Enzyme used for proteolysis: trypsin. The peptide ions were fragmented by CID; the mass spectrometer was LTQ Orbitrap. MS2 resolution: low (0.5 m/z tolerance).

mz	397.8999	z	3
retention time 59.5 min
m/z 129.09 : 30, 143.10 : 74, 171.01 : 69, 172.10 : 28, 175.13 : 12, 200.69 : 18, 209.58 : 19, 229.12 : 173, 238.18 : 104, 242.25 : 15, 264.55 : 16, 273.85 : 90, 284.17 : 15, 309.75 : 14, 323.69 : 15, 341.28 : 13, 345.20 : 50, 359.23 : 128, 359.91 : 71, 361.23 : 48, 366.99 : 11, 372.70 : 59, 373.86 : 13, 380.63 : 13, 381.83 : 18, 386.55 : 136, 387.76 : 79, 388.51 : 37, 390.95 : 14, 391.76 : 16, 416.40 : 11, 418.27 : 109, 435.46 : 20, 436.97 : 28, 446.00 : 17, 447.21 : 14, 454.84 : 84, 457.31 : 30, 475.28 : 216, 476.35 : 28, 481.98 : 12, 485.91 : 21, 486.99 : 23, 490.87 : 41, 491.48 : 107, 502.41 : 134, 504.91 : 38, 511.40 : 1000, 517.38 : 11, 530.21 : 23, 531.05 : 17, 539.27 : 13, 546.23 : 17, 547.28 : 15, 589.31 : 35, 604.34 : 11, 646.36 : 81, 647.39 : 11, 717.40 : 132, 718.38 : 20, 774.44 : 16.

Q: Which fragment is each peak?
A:
a2 143.10
b2 171.01
y5^2 238.18
y6^2 273.85
b7^2 359.23
y3 361.23
y4 418.27
y9^2 454.84
y5-H2O 457.31
y5 475.28
y5 M+1 476.35
y10-H2O^2 502.41
y10^2 511.40
b6 646.36
b6 M+1 647.39
b7 717.40
b7 M+1 718.38

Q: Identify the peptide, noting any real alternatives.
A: GILKYAAGGSVR (99%)

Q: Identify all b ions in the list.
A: b2, b6 and b7.

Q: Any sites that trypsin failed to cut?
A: The peptide has 1, after K4.

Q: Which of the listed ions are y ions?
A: y3, y4, y5, y6, y9 and y10.

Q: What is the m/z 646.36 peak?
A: That's b6 at m/z 646.36, in other words the first 6 residues (GILKYA), charge 1+.